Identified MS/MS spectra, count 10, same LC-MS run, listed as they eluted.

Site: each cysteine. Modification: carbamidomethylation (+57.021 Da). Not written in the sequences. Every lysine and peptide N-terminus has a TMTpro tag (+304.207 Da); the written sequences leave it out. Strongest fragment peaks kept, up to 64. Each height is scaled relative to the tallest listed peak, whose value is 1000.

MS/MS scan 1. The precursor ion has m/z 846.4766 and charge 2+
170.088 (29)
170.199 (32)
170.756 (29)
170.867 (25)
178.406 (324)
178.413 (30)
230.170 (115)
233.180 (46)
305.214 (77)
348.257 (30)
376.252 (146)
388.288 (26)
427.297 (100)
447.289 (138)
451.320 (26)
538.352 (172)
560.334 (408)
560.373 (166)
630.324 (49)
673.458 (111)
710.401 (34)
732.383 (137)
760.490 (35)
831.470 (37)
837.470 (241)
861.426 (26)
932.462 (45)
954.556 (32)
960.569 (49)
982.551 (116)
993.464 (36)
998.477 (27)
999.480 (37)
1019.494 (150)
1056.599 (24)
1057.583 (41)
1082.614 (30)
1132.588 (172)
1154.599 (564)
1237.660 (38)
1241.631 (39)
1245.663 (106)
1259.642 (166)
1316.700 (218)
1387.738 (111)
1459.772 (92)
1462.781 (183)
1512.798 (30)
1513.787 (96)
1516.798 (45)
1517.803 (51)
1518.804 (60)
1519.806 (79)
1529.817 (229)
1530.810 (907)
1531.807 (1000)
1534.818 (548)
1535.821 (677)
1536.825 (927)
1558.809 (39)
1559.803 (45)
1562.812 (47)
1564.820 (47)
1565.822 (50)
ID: AAIISAEGDSK with a sodium ion in place of a proton (+21.982 Da) (unlocalised) 0.90
From protein: Prohibitin 1 (PHB1, P35232)
Protein's organism: Homo sapiens
Precursor neutral mass: 1690.939 Da
Assigned peaks:
y1	451.320
y2	538.352
y4	732.383
y5	861.426
y6	932.462
y7	1019.494
y8	1132.588
y9	1245.663
y10	1316.700
b1	376.252
b2	447.289
b3	560.373
b4	673.458
b5	760.490
b7	960.569
b9	1154.599
b10	1241.631
a1	348.257
p-18^2	837.470
tag ion	305.214

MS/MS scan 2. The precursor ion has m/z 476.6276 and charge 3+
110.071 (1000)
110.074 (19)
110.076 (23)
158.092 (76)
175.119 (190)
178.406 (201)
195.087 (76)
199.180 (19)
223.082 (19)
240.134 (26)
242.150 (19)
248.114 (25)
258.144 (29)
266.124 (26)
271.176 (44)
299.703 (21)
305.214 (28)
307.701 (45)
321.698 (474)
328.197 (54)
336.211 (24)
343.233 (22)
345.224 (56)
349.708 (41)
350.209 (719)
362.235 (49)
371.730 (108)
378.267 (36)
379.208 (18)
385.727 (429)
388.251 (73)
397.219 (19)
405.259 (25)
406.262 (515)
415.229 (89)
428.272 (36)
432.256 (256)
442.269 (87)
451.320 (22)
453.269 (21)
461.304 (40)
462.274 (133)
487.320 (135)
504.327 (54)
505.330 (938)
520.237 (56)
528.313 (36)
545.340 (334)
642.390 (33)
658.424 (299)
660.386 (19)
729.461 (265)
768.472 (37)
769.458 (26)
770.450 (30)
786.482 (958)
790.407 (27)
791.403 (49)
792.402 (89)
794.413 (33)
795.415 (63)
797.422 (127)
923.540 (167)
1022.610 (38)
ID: TVHGALLSGLR 0.99
Modified residues: only the fixed ones
Precursor error: +2.0 ppm
Bond coverage: 9 of 10
From protein: Lysine-specific histone demethylase 1A (KDM1A, O60341)
Protein's organism: Homo sapiens
Precursor neutral mass: 1426.861 Da
Termini: one end was not made by the enzyme
Order not fixed by the main ion series: G9-L10
Assigned peaks:
y1	175.119
y3	345.224
y4	432.256
y5	545.340
y6	658.424
y7	729.461
y8	786.482
y9	923.540
y9^2	462.274
y10	1022.610
b1	406.262
b2	505.330
b3	642.390
b3^2	321.698
b4^2	350.209
b5	770.450
b5^2	385.727
b6^2	442.269
y1-17	158.092
y2-17	271.176
y3-17	328.197
y4-17	415.229
y5-17	528.313
y8-18	768.472
y8-17	769.458
y9-18^2	453.269
b2-18	487.320
a1	378.267
internal HG	195.087
internal LSG-18	240.134
internal GAL	242.150
internal LSG	258.144
internal HGA	266.124
internal HGAL	379.208
imm H	110.071
tag ion	305.214

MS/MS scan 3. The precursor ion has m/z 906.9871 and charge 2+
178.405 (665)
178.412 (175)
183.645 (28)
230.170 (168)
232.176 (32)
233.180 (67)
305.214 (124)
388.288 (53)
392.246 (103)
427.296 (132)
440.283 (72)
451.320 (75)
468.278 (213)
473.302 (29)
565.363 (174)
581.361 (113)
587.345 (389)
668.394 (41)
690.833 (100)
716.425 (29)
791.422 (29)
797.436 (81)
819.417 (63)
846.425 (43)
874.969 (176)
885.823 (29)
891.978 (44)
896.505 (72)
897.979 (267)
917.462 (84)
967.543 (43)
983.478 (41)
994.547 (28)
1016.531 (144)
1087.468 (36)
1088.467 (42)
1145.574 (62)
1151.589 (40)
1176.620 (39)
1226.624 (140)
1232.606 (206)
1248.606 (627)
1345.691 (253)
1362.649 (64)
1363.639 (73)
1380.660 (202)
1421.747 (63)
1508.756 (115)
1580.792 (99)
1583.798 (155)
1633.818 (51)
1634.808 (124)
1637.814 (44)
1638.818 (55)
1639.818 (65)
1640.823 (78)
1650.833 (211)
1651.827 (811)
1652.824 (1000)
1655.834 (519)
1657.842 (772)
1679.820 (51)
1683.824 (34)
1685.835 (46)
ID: YLSEVASGDNK + a sodium ion in place of a proton (+21.982 Da) (site open) 0.90
From protein: 14-3-3 protein beta/alpha (YWHAB, P31946)
Protein's organism: Homo sapiens
Precursor neutral mass: 1811.960 Da
Assigned peaks:
y1	451.320
y2	565.363
y5	846.425
y6	917.462
y7	1016.531
y8	1145.574
y9	1232.606
y10	1345.691
b1	468.278
b2	581.361
b3	668.394
b4	797.436
b5	896.505
b6	967.543
b9	1248.606
b10	1362.649
a1	440.283
p-18^2	897.979
tag ion	305.214

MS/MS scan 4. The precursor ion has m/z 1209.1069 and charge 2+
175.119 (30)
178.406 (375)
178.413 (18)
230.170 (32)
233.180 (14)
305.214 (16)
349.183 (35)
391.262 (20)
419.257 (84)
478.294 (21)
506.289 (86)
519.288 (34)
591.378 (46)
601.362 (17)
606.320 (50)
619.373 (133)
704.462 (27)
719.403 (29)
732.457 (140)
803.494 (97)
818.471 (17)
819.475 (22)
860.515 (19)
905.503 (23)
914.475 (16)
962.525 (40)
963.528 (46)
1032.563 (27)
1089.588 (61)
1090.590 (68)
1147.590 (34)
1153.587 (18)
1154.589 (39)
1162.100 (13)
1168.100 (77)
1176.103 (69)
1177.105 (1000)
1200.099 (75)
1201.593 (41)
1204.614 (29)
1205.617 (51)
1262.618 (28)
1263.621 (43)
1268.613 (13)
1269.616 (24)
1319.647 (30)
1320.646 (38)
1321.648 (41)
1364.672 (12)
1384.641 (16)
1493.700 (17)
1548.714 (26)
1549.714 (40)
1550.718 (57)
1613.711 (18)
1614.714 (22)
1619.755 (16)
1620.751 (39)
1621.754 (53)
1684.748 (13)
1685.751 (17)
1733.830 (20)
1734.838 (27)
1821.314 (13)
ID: NSLLAGGDDDTM[+15.9949]SVISGISSR with an M+2 precursor 0.99
Modified residues: oxidation on M12
Bond coverage: 16 of 20
From protein: Cohesin subunit SA-2 (STAG2, Q8N3U4)
Protein's organism: Homo sapiens
Precursor neutral mass: 2416.199 Da (M+2 peak)
Order not fixed by the main ion series: G7-D8, T11-M12, G17-I18
Assigned peaks:
y1	175.119
y3	349.183
y5	519.288
y6	606.320
y7	719.403
y8	818.471
y9	905.503
y11	1153.587
y12	1268.613
b1	419.257
b2	506.289
b3	619.373
b4	732.457
b5	803.494
b6	860.515
b8	1032.563
b9	1147.590
b10	1262.618
y11-64	1089.588
y12-64	1204.614
y13-64	1319.647
y16-64	1548.714
y17-64	1619.755
b3-18	601.362
a1	391.262
a2	478.294
a3	591.378
a4	704.462
p-64^2	1176.103
tag ion	305.214
y8 iso1	819.475
y11-64 iso1	1090.590
y11 iso1	1154.589
y12-64 iso1	1205.617
b10 iso1	1263.621
y12 iso1	1269.616
y13-64 iso1	1320.646
y13-64 iso2	1321.648
y16-64 iso1	1549.714
y16-64 iso2	1550.718
y17-64 iso1	1620.751
y17-64 iso2	1621.754

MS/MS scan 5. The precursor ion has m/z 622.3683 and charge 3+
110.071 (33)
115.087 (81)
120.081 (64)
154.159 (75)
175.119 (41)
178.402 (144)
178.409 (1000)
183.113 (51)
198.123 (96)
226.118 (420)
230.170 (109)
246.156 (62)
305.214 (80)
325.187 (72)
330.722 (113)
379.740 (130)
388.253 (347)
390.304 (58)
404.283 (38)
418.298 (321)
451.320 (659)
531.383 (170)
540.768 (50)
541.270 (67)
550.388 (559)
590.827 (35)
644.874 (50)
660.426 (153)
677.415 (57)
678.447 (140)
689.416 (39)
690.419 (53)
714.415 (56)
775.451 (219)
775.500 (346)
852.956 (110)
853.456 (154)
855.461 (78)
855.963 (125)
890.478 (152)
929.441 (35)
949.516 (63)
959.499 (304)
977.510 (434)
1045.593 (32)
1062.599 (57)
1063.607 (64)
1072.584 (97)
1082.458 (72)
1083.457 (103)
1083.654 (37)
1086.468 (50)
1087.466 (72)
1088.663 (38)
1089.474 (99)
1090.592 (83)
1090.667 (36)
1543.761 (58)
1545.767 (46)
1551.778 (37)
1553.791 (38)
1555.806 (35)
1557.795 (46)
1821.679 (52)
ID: ILEDN[+0.9840]SIPQVK 0.99
Modified residues: deamidation on N5
Precursor error: +1.5 ppm
Bond coverage: 10 of 10
From protein: Pyruvate dehydrogenase E1 component subunit beta, mitochondrial (PDHB, P11177)
Protein's organism: Homo sapiens
Precursor neutral mass: 1864.083 Da
Order not fixed by the main ion series: none
Assigned peaks:
y1	451.320
y2	550.388
y3	678.447
y4	775.500
y4^2	388.253
b1	418.298
b2	531.383
b3	660.426
b4	775.451
b5	890.478
b6	977.510
b7	1090.592
y4-17^2	379.740
b6-18	959.499
b7-18	1072.584
a1	390.304
a6	949.516
a7	1062.599
internal PQ-28	198.123
internal PQ	226.118
internal PQV	325.187
tag ion	305.214
a7 iso1	1063.607

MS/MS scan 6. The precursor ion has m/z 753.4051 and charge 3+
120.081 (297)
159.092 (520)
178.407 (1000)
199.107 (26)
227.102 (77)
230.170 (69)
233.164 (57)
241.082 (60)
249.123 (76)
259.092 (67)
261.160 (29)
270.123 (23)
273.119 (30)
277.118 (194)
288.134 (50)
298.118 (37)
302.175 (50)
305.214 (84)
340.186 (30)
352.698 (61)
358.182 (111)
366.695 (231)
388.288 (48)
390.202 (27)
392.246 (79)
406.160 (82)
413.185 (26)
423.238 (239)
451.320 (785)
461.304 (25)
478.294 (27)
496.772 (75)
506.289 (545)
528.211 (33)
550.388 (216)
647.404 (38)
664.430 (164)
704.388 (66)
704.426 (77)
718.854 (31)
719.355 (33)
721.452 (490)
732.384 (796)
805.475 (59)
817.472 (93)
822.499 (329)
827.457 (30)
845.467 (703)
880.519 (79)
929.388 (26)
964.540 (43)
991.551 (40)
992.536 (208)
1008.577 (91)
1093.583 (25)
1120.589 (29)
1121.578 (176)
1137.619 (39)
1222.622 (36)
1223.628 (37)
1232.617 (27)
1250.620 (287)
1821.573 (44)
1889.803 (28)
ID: SNPELFEEWTGNVK 0.99
Modified residues: only the fixed ones
Precursor error: +2.6 ppm
Bond coverage: 12 of 13
From protein: Aspartate aminotransferase, cytoplasmic (GOT1, P17174)
Protein's organism: Homo sapiens
Precursor neutral mass: 2257.193 Da
Termini: one end was not made by the enzyme
Order not fixed by the main ion series: P3-E4
Assigned peaks:
y1	451.320
y2	550.388
y3	664.430
y4	721.452
y5	822.499
y6	1008.577
y7	1137.619
b1	392.246
b2	506.289
b4	732.384
b5	845.467
b6	992.536
b7	1121.578
b8	1250.620
y3-17	647.404
y4-17	704.426
y5-17	805.475
y6-17	991.551
y7-17	1120.589
b5-18	827.457
b8-18	1232.617
a2	478.294
a4	704.388
a5	817.472
a6	964.540
a7	1093.583
a8	1222.622
internal PE-28	199.107
internal PE	227.102
internal LF-28	233.164
internal EE-18	241.082
internal FE-28	249.123
internal EE	259.092
internal LF	261.160
internal WT-18	270.123
internal TGN	273.119
internal FE	277.118
internal WT	288.134
internal PEL	340.186
internal ELF	390.202
internal FEE	406.160
imm F	120.081
imm W	159.092
tag ion	305.214
a8 iso1	1223.628

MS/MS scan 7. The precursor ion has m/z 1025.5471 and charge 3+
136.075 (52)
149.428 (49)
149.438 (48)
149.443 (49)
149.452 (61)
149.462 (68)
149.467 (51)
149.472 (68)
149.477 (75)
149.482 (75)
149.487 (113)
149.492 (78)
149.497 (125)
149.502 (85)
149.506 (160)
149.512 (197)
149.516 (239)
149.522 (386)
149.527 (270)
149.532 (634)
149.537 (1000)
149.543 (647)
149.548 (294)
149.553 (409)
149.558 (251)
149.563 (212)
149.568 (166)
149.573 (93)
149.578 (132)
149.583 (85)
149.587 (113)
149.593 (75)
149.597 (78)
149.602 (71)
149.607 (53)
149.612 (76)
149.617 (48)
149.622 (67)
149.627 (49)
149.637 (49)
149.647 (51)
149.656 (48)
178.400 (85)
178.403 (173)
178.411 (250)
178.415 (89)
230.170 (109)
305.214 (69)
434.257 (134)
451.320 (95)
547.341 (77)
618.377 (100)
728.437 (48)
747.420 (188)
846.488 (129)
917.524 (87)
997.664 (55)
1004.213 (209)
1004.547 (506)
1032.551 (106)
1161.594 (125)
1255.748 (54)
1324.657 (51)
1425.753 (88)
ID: ELAEVADEYM[+15.9949]FSLEENKK with an M+1 precursor 0.90
Modified residues: oxidation on M10
Bond coverage: 13 of 17
From protein: Lysine-specific demethylase 4A (KDM4A, O75164)
Protein's organism: Homo sapiens
Precursor neutral mass: 3073.619 Da (M+1 peak)
Order not fixed by the main ion series: M10-F11, S12-L13, N16-K17
Assigned peaks:
y1	451.320
y3	997.664
y5	1255.748
y7^2	728.437
b1	434.257
b2	547.341
b3	618.377
b4	747.420
b5	846.488
b6	917.524
b7	1032.551
b8	1161.594
b9	1324.657
imm Y	136.075
tag ion	305.214

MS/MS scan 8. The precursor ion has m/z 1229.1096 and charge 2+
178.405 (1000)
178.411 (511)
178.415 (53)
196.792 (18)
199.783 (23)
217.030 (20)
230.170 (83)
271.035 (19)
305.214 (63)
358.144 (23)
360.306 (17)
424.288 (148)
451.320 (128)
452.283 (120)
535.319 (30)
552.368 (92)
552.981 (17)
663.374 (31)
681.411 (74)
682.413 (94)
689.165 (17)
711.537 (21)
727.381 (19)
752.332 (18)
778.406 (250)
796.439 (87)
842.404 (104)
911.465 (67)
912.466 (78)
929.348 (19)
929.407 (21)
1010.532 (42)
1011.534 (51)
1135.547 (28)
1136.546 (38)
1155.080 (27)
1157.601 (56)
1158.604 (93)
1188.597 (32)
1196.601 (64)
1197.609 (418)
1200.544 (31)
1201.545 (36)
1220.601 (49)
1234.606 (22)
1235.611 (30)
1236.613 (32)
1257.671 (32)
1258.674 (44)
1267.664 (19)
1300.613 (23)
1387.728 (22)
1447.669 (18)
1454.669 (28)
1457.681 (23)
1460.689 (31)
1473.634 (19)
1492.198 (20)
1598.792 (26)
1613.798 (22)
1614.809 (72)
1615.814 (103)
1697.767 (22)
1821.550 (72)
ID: FM[+15.9949]QDPMEVFVDDETK with an M+2 precursor 0.99
Modified residues: oxidation on M2
Bond coverage: 10 of 14
From protein: ATP-dependent RNA helicase DDX39A (DDX39A, O00148)
Protein's organism: Homo sapiens
Precursor neutral mass: 2456.205 Da (M+2 peak)
Order not fixed by the main ion series: M2-Q3, P5-V8
Assigned peaks:
y1	451.320
y2	552.368
y3	681.411
y4	796.439
y5	911.465
y6	1010.532
y7	1157.601
y11	1613.798
b1	452.283
b3	727.381
b4	842.404
b2-64	535.319
b3-64	663.374
b4-64	778.406
b7-64	1135.547
b8-64	1234.606
a1	424.288
tag ion	305.214
y3 iso1	682.413
y5 iso1	912.466
y6 iso1	1011.534
b7-64 iso1	1136.546
y7 iso1	1158.604
b8-64 iso1	1235.611
b8-64 iso2	1236.613
y11 iso1	1614.809
y11 iso2	1615.814

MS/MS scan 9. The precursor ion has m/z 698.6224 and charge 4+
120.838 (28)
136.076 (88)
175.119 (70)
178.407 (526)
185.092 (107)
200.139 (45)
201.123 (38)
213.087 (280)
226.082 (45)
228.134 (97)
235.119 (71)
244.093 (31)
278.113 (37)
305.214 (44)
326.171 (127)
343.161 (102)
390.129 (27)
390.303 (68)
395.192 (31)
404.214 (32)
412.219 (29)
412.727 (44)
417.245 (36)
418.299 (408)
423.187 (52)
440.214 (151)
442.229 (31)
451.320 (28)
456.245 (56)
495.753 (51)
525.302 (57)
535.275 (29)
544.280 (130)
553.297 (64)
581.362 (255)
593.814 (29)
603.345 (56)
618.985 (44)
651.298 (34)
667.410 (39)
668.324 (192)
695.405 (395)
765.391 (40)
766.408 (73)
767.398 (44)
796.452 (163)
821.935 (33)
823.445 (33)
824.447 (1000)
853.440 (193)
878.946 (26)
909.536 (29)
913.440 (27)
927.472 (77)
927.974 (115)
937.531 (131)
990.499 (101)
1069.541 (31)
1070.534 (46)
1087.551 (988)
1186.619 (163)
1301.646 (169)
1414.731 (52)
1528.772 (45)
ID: IYNEIPDINLDVPHSYSVLER with an M+1 precursor 0.99
Modified residues: only the fixed ones
Bond coverage: 17 of 20
From protein: Programmed cell death protein 4 (PDCD4, Q53EL6)
Protein's organism: Homo sapiens
Precursor neutral mass: 2790.460 Da (M+1 peak)
Order not fixed by the main ion series: D7-I8, S17-V18, L19-E20
Assigned peaks:
y1	175.119
y3	417.245
y5	603.345
y6	766.408
y7	853.440
y8	990.499
y8^2	495.753
y9	1087.551
y9^2	544.280
y10	1186.619
y10^2	593.814
y11	1301.646
y12	1414.731
y13	1528.772
y15^2	878.946
y16^2	927.472
b1	418.299
b2	581.362
b3	695.405
b4	824.447
b5	937.531
y9-18	1069.541
y9-17	1070.534
y9-18^2	535.275
a1	390.303
a3	667.410
a4	796.452
a5	909.536
internal PD-28	185.092
internal IN-28	200.139
internal PD	213.087
internal NE-18	226.082
internal IN	228.134
internal PH	235.119
internal NE	244.093
internal YN	278.113
internal IPD	326.171
internal DIN	343.161
internal PDIN	440.214
internal NLDV	442.229
internal DINL	456.245
internal PDINL	553.297
internal PDINLD	668.324
imm Y	136.076
tag ion	305.214
y16^2 iso1	927.974

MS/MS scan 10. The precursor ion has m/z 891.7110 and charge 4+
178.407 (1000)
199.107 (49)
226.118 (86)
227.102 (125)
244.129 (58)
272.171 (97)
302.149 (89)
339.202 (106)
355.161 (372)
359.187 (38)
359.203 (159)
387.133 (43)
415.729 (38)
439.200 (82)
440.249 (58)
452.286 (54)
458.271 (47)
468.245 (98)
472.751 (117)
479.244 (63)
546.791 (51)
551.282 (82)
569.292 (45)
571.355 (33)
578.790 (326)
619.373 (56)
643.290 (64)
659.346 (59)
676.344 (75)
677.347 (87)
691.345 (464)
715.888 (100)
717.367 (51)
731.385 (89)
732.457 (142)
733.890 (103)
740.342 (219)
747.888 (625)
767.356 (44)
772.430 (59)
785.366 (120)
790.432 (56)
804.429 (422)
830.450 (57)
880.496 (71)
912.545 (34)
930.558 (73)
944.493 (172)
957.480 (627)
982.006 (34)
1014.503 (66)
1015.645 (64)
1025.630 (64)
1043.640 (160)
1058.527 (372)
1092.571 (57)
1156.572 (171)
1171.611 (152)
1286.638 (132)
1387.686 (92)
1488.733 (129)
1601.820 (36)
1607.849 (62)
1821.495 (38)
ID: M[+15.9949]QHLNPDPQLIPEQITTDITPECLVSPR with an M+1 precursor 0.95
Modified residues: oxidation on M1
Bond coverage: 19 of 27
From protein: Fermitin family homolog 2 (FERMT2, Q96AC1)
Protein's organism: Homo sapiens
Precursor neutral mass: 3562.815 Da (M+1 peak)
Order not fixed by the main ion series: M1-H3, P6-D7, P8-Q9, P12-Q14, P21-E22, P27-R28
Assigned peaks:
y2	272.171
y3	359.203
y4	458.271
y5	571.355
y6	731.385
y8	957.480
y8^2	479.244
y9	1058.527
y10	1171.611
y11	1286.638
y12	1387.686
y13	1488.733
y14	1601.820
b3	717.367
b3^2	359.187
b4	830.450
b4^2	415.729
b5	944.493
b5^2	472.751
b7	1156.572
b7^2	578.790
b9^2	691.345
b10^2	747.888
b11	1607.849
b11^2	804.429
b5-64	880.496
b7-64	1092.571
internal TP	199.107
internal PQ	226.118
internal PE	227.102
internal PQL	339.202
internal PEQ	355.161
internal PEC	387.133
internal PQLI	452.286
internal IPEQ	468.245
internal PDPQL	551.282
internal PEQIT	569.292

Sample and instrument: Biological source: Homo sapiens. The study tests whether degrading MDM2 (KTX-049, KT-253) activates p53 more potently than inhibiting it (DS-3032) in Merkel cell carcinoma. In this dataset, virus-positive MCC cell lines MKL-1 and WaGa were treated in triplicate with DMSO, KTX-049 or DS-3032 for 1 or 24 h. Their proteomes were profiled by TMT multiplexing, with each run being one fraction of a cell-line plex. The proteins underwent trypsin digestion. Instrument and fragmentation method: Orbitrap Fusion Lumos, HCD.